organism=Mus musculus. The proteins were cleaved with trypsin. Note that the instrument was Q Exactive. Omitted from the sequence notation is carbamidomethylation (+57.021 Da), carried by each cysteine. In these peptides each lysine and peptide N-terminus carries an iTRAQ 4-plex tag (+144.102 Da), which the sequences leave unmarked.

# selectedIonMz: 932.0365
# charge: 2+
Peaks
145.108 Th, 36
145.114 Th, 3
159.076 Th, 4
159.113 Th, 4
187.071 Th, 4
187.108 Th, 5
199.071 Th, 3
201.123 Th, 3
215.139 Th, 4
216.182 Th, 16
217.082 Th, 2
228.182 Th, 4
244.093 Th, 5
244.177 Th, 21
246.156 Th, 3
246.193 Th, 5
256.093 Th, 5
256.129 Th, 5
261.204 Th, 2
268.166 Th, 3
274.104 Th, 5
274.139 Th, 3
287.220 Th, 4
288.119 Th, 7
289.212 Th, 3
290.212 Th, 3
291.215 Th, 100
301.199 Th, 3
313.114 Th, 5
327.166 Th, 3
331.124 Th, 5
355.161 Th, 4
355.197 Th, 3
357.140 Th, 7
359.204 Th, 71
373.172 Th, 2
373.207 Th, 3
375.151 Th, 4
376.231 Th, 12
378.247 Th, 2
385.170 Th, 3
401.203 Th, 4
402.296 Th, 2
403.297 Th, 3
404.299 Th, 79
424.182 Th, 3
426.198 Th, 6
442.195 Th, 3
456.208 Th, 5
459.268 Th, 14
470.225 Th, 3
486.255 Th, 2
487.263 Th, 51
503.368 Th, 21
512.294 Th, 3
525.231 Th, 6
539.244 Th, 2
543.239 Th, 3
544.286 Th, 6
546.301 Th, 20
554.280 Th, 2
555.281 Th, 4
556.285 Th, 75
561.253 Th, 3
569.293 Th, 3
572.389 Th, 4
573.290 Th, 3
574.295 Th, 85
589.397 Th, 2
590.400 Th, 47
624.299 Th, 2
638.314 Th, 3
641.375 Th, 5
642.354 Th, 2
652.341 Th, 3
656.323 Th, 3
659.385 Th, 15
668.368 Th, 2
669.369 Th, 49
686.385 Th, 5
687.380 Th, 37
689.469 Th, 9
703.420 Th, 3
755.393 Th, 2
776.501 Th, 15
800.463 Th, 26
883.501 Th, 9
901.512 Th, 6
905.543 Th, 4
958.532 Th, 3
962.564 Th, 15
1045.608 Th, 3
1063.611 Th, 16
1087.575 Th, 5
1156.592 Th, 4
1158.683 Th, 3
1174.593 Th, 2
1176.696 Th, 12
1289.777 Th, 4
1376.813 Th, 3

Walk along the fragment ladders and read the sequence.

Precursor m/z 932.0365, charge 2+, neutral mass 1862.058 Da.

y series, C-terminal end first, starting from the mass of water plus a proton (19.018):
y1 291.215: +272.197 = K(+144.10)
y2 404.299: +113.084 = L/I
y3 503.368: +99.069 = V
y4 590.400: +87.032 = S
y5 689.469: +99.069 = V
y6 776.501: +87.032 = S
y7 905.543: +129.042 = E
y8 962.564: +57.021 = G
y9 1063.611: +101.047 = T
y10 1176.696: +113.085 = L/I
y11 1289.777: +113.081 = L/I
y12 1376.813: +87.036 = S
Step from the last y ion to MH+: 486.25 = a gap, left open

In the b series, reading runs from the N-terminus and begins at a proton (1.007):
b1 244.177: +243.170 = V with the terminal +144.10
b2 359.204: +115.027 = D
b3 487.263: +128.059 = Q
b4 574.295: +87.032 = S
b5 687.380: +113.085 = L/I
b6 800.463: +113.083 = L/I
b7 901.512: +101.049 = T
b8 958.532: +57.020 = G
b9 1087.575: +129.043 = E

Peptide matched to the spectrum: VDQSILTGESVSVIK, computed mass 1862.060 Da. The masses do not tell L from I, so that choice is not read from the ladders.

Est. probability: 99%
Peak labels: 145.108 is whole tag, 159.076 is TG internal, 159.113 is SV-CO internal, 187.071 is GE internal, 187.108 is SV internal, 199.071 is ES-H2O internal, 201.123 is SI internal, 215.139 is LT internal, 216.182 is a1, 217.082 is ES internal, 244.093 is DQ internal, 244.177 is b1, 256.093 is GES-H2O internal, 256.129 is SVS-H2O internal, 274.104 is GES internal, 274.139 is SVS internal, 288.119 is TGE internal, 291.215 is y1, 313.114 is DQS-H2O internal, 331.124 is DQS internal, 359.204 is b2, 373.172 is GESV internal, 373.207 is SVSV internal, 375.151 is TGES internal, 401.203 is LTGE internal, 404.299 is y2, 459.268 is a3, 487.263 is b3, 503.368 is y3, 546.301 is a4, 556.285 is b4-H2O, 572.389 is y4-H2O, 574.295 is b4, 590.400 is y4, 659.385 is a5, 669.369 is b5-H2O, 687.380 is b5, 689.469 is y5, 776.501 is y6, 800.463 is b6, 883.501 is b7-H2O, 901.512 is b7, 905.543 is y7, 958.532 is b8, 962.564 is y8, 1045.608 is y9-H2O, 1063.611 is y9, 1087.575 is b9, 1156.592 is b10-H2O, 1158.683 is y10-H2O, 1176.696 is y10, 1289.777 is y11, 1376.813 is y12